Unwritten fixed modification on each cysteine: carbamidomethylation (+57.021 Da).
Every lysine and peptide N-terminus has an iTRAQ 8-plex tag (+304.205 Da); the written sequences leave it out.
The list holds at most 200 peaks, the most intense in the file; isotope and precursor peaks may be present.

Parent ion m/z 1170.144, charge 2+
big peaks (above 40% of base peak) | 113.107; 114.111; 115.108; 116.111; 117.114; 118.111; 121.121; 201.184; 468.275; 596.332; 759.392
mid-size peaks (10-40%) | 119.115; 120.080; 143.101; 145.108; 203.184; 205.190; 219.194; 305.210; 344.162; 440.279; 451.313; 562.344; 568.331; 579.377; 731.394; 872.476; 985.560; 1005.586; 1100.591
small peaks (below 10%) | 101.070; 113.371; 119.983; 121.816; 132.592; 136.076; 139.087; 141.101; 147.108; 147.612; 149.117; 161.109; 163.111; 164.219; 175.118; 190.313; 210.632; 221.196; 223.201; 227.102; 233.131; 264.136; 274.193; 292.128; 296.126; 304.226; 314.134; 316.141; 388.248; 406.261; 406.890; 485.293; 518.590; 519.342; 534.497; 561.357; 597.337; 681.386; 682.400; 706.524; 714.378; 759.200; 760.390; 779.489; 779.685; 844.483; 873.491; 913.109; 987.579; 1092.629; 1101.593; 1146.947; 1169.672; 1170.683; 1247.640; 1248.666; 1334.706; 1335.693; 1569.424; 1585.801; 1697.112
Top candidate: YQYLIDFSPESIQK, probability 99%
Mods: only the fixed ones
Monoisotopic mass: 2338.2670 Da
Matched intensity: 72%
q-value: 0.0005
Protein match: 2-hydroxyacid dehydrogenase (PHATRDRAFT_48946, B7G8Z0)
Location: 70-83
Species: Phaeodactylum tricornutum
Observed mass: 2338.273 Da
Marked peaks: imm(Q) at 101.070, reporter ion at 113.107, reporter ion at 114.111, reporter ion at 115.108, reporter ion at 116.111, reporter ion at 117.114, reporter ion at 118.111, reporter ion at 119.115, reporter ion at 121.121, imm(Y) at 136.076, internal PE at 227.102, internal QY at 292.128, tag ion at 305.210, internal SPE at 314.134, a1+ at 440.279, y1+ at 451.313, b1+ at 468.275, y2-NH3+ at 562.344, a2+ at 568.331, y2+ at 579.377, b2+ at 596.332, b2+ 13C at 597.337, a3+ at 731.394, b3+ at 759.392, b3+ 13C at 760.390, y4+ at 779.489, a4+ at 844.483, b4+ at 872.476, b5+ at 985.560, y6-H2O+ at 987.579, y6+ at 1005.586, y7+ at 1092.629, b6+ at 1100.591, b6+ 13C at 1101.593, b7+ at 1247.640, b8+ at 1334.706

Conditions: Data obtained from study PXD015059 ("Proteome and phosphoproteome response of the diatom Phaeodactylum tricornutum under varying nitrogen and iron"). Source organism: Phaeodactylum tricornutum. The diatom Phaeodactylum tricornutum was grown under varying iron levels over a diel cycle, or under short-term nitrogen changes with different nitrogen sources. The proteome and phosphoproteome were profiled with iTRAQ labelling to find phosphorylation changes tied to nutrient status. The sample: material: cells. Proteins were subjected to digestion with trypsin. MS/MS acquired on LTQ Orbitrap Velos.